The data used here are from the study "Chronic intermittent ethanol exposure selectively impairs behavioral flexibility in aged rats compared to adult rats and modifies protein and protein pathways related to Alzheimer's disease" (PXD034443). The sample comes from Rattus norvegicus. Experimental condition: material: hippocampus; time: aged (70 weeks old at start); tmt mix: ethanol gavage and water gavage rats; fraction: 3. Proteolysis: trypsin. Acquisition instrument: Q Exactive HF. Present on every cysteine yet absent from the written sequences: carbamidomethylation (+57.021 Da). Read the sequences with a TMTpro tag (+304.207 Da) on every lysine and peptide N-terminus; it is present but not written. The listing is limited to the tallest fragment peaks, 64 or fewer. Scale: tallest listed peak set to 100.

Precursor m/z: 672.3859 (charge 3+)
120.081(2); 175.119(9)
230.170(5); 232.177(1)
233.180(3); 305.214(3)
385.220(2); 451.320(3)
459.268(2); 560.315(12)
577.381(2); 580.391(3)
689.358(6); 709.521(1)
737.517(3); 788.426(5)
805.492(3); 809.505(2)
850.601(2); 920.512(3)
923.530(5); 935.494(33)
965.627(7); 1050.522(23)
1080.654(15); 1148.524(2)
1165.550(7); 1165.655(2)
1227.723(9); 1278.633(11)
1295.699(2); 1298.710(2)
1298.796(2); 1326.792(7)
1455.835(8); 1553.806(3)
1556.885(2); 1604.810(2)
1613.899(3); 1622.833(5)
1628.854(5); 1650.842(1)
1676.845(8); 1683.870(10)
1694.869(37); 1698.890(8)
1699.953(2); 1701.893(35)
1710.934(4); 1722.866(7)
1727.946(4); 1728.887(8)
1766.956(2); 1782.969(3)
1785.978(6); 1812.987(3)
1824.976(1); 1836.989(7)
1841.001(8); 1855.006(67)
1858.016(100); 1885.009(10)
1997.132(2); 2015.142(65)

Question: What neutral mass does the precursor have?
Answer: With 1.00728 as the proton mass, (m/z − 1.00728) × 3 = 2014.136 Da.

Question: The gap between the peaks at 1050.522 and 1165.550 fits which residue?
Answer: Difference 115.028, in line with aspartate (D) (residue mass 115.027).

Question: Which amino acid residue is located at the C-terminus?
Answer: R = arginine.

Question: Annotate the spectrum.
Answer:
120.081 imm. F
175.119 y1
305.214 tag ion
385.220 y3-NH3
459.268 y4
560.315 y5
689.358 y6
709.521 a1
737.517 b1
788.426 y7
850.601 b2
935.494 y8
965.627 b3
1050.522 y9
1080.654 b4
1148.524 y10-NH3
1165.550 y10
1227.723 b5
1278.633 y11
1298.796 a6
1326.792 b6
1455.835 b7
1556.885 b8
1613.899 b9
1699.953 a10
1710.934 b10-NH3
1727.946 b10
2015.142 parent

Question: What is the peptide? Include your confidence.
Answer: KLDDFVETGNIR - 0.99